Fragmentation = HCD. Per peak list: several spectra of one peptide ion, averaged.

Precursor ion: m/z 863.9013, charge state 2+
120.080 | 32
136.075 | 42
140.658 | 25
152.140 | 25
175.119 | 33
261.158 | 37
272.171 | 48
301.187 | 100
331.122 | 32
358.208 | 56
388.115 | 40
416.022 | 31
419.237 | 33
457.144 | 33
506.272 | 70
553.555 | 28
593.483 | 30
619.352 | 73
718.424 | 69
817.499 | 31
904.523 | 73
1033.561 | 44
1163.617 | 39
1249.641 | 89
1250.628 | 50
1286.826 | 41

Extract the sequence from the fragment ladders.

The precursor at m/z 863.9013, charge 2+, has a neutral mass of 1725.788 Da.

In the y series, reading runs from the C-terminus and begins at water plus a proton (19.018):
y1 175.119: +156.101 = R
y2 272.171: +97.052 = P
y3 419.237: +147.066 = F
y4 506.272: +87.035 = S
y5 619.352: +113.080 = L/I
y6 718.424: +99.072 = V
y7 817.499: +99.075 = V
y8 904.523: +87.024 = S
y9 1033.561: +129.038 = E
y11 1249.641: +216.080 = a gap that could be C + L/I, or D + T, or E + S
Gap between the last y ion and the whole peptide (MH+): 477.15 = residues not identified by this step

The steps fix [477.15][216.080]ESVVLSFPR, where a mass stands for residues that they leave open. Leu and Ile weigh the same, so both are written L.

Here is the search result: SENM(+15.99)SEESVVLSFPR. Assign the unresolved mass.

SENM(+15.99) accounts for the 477.15 gap (calc. 477.153).
SE accounts for the 216.080 gap (calc. 216.075).
Total: 1725.788 Da calculated, 1725.788 Da from the precursor.

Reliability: confident
Marked peaks: 1249.641 = y11, 904.523 = y8, 619.352 = y5, 506.272 = y4, 718.424 = y6, 1250.628 = y11 13C, 272.171 = y2, 1033.561 = y9, 419.237 = y3, 175.119 = y1, 331.122 = b3, 120.080 = imm(F), 817.499 = y7